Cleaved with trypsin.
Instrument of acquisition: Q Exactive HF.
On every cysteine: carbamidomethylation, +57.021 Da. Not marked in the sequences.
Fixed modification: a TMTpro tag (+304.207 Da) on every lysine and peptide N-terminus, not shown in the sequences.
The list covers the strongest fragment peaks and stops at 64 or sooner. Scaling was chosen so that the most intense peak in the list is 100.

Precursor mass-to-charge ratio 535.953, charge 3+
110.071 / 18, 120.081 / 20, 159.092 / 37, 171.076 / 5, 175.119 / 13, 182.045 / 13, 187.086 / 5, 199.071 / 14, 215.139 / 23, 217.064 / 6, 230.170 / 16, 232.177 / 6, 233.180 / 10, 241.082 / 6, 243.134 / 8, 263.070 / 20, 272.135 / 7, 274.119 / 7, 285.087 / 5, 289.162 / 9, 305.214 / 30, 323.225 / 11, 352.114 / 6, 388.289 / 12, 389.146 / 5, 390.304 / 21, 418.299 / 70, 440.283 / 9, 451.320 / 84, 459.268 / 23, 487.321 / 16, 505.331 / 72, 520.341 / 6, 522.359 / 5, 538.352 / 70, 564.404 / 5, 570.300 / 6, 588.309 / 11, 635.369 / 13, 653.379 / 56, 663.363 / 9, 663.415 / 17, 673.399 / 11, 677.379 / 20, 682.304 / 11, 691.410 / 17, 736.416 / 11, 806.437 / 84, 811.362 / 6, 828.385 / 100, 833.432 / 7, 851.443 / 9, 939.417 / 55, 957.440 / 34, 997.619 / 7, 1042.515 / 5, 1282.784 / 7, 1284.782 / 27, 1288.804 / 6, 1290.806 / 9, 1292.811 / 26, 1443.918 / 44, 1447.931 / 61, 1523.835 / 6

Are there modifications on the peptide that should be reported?
Yes. Modification list: oxidation on M5.

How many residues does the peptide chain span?
The peptide has 8 residues.

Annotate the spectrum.
806.44	b4
451.32	y1
505.33	b2
538.35	y2
418.30	b1
653.38	y3
159.09	imm. W
305.21	cleaved tag
390.30	a1
263.07	internal-DM[Oxidation]
691.41	b3
663.42	a3
487.32	b2-H2O
635.37	y3-H2O
736.42	y4-CH4SO
673.40	b3-H2O
851.44	y5-CH4SO
274.12	internal-SW
520.34	y2-H2O
389.15	internal-SWD

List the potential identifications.
ISWDM[Oxidation]DSK
Est. probability: 0.99

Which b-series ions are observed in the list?
b1, b2, b3 and b4.